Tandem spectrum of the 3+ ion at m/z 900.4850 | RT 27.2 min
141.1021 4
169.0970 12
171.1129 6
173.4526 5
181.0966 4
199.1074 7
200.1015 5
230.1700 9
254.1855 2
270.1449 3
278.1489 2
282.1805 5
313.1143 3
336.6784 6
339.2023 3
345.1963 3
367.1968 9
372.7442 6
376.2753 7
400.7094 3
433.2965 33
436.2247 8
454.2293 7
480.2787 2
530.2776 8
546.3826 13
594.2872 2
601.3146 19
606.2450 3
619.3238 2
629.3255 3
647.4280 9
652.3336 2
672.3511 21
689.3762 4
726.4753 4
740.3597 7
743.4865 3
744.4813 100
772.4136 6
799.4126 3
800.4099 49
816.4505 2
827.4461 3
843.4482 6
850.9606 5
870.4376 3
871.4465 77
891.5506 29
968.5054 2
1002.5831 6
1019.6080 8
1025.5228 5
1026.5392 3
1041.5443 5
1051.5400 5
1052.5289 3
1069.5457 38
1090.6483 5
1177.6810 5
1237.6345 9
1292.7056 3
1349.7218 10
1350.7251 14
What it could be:
1. [TMT6plex]-DGGAAAQAPTPAIGDSAQFPTLGK[TMT6plex]	very high, 99%
Modified residues: a TMT 6/10/11-plex tag on the N-terminus and a TMT 6/10/11-plex tag on K24
Monoisotopic mass: 2698.4332 Da
Precursor error: -0.0 ppm
Intensity explained: 87%
Bonds covered: 20 of 23
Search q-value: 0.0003
Precursor neutral mass: 2698.433 Da
Residues the ladder does not order: G2-A4, P11-A12
Fragment matches:
744.4813,y5
871.4465,b8
800.4099,b7
1069.5457,b10
433.2965,y2
891.5506,y6
672.3511,b6
601.3146,b5
1350.7251,b13
546.3826,y3
169.0970,AP internal
1349.7218,y11
647.4280,y4
230.1700,whole tag
1237.6345,b12
367.1968,APTP internal
1019.6080,y7
530.2776,b4
454.2293,PAIGD internal
199.1074,PT internal
376.2753,y1
843.4482,a8
1002.5831,y7-17
372.7442,y5^2
772.4136,a7
171.1129,IG internal
282.1805,PAI internal
1177.6810,y9
1051.5400,b10-18
200.1015,AQ internal
1090.6483,y8
141.1021,AP-28 internal
181.0966,PT-18 internal
726.4753,y5-18
1052.5289,b10-17
345.1963,b1
339.2023,PAIG internal
1292.7056,y10
270.1449,APT internal
968.5054,b9
480.2787,PTPAI internal

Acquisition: This one is from Arabidopsis thaliana. Sample details: material: seedling. Digestion enzyme: trypsin. Fragment spectra were generated by HCD and measured on Q Exactive.